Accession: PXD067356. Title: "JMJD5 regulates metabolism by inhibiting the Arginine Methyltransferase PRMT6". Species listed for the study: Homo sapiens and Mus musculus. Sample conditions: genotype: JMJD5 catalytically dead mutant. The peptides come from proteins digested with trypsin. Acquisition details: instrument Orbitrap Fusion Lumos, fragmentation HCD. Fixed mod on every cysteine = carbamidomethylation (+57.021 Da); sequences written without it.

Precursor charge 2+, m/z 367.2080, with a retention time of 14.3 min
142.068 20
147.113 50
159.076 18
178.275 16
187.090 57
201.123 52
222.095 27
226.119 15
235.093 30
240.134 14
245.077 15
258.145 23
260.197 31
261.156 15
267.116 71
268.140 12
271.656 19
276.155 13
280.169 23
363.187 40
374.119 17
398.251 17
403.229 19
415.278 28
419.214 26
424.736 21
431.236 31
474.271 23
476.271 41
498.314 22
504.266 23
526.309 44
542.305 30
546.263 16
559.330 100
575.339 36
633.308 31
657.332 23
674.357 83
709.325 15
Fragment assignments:
| m/z | ion |
|---|---|
| 147.113 | y_1 |
| 476.271 | y_4 |
| 363.187 | y_3 |
| 575.339 | y_5 |
| 258.145 | b_3 |
| 159.076 | b_2 |
| 240.134 | b_3-H2O |
| 276.155 | y_2 |
Peptide: SAVLSEK
Assignment confidence: 95%
Modified residues: none; Calculated monoisotopic mass: 732.4018 Da; Error: -0.4 ppm; Explained intensity: 20%; Bond coverage: 5 of 6; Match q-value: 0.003